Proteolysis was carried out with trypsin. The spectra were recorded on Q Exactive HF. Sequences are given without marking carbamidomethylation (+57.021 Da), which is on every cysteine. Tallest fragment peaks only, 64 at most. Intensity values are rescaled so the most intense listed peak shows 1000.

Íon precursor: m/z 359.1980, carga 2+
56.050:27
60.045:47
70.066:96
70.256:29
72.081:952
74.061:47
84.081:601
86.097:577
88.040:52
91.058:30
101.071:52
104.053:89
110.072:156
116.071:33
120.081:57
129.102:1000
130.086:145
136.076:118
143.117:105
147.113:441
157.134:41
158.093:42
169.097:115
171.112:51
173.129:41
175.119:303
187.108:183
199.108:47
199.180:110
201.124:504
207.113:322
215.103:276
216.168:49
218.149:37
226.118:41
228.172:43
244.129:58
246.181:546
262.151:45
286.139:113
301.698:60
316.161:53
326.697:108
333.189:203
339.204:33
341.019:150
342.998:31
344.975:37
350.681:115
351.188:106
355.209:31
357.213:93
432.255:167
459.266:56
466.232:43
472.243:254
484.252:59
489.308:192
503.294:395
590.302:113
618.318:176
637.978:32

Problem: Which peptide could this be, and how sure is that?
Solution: VDAVASR (firm)

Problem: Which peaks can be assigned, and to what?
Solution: 175.119 -> y1; 262.151 -> y2; 333.189 -> y3; 432.255 -> y4; 503.294 -> y5; 618.318 -> y6; 215.103 -> b2; 286.139 -> b3; 158.093 -> y1-NH3; 316.161 -> y3-NH3; 187.108 -> a2; 350.681 -> p-NH3++; 60.045 -> imm. S; 72.081 -> imm. V; 88.040 -> imm. D

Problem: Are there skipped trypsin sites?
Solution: Missed cleavages: none.

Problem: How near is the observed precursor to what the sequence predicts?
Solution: Calc. m/z 359.1981, error -0.4 ppm.

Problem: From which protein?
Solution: Charged multivesicular body protein 1b (100115037, A0A7M7LMV2), residues 74 to 80.

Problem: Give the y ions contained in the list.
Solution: y1, y2, y3, y4, y5 and y6.